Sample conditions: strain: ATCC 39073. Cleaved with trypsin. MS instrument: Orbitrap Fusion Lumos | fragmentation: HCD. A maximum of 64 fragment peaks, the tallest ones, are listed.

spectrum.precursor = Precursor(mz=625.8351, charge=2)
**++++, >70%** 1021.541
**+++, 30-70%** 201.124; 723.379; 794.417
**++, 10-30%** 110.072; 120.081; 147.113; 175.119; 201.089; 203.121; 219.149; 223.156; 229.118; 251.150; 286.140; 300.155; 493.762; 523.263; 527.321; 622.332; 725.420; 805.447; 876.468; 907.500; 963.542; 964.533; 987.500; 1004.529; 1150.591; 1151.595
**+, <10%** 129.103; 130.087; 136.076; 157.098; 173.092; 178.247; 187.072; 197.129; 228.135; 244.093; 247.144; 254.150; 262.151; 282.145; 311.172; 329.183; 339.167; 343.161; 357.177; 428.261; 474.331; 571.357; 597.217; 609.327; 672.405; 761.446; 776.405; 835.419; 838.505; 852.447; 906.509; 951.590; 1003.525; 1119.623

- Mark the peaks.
  120.081 Imm-F; 129.103 y1-H2O; 130.087 y1-NH3; 147.113 y1; 219.149 a2; 247.144 b2; 474.331 y4; 493.762 y9-H2O^2; 761.446 y7; 876.468 y8; 987.500 y9-NH3; 1004.529 y9; 1151.595 y10

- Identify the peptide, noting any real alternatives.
  VFQDGTETLIK
Reliability: almost certain
Further peaks fit a co-eluting peptide: VEGGLATVNFSR, charge 2, m/z 625.33; its peaks: 175.119 y1; 229.118 b2; 262.151 y2; 286.140 b3; 343.161 b4; 523.263 y4; 622.332 y5; 723.379 y6; 794.417 y7; 907.500 y8; 1021.541 y10; 1150.591 y11